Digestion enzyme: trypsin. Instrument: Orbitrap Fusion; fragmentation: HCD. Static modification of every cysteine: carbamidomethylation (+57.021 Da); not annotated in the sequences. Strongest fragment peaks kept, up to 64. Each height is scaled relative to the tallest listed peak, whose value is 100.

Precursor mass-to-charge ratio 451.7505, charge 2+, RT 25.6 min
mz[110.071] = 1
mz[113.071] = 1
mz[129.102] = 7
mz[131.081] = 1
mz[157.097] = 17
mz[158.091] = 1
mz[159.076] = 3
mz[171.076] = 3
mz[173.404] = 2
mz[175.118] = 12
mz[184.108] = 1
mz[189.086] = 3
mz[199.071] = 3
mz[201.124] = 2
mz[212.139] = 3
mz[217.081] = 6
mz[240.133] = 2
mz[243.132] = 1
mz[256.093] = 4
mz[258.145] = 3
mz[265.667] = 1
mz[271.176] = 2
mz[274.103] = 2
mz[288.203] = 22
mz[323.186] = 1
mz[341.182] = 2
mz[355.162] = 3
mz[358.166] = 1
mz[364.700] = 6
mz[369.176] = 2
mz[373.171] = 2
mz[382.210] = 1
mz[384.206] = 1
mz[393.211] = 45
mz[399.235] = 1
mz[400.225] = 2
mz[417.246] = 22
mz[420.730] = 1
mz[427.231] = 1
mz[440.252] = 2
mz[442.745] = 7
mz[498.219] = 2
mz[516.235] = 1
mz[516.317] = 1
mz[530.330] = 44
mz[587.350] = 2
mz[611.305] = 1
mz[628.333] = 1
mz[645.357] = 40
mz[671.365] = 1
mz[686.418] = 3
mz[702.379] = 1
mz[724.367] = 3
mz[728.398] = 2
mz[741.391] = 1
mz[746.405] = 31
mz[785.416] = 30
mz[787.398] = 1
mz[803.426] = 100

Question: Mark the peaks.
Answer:
129.102 a2
131.081 GT-CO internal
157.097 b2
158.091 y1-NH3
159.076 GT internal
175.118 y1
189.086 TD-CO internal
199.071 TD-H2O internal
217.081 TD internal
240.133 b3-H2O
243.132 IE internal
256.093 GTD-H2O internal
258.145 b3
265.667 y4++
271.176 y2-NH3
274.103 GTD internal
288.203 y2
323.186 y5++
355.162 b4-H2O
364.700 y6-H2O++
373.171 b4
393.211 y7-H2O++
399.235 y3-H2O
417.246 y3
442.745 p-H2O++
530.330 y4
628.333 y5-NH3
645.357 y5
728.398 y6-H2O
746.405 y6
785.416 y7-H2O
803.426 y7

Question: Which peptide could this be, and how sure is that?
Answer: VGTDIELR [99%]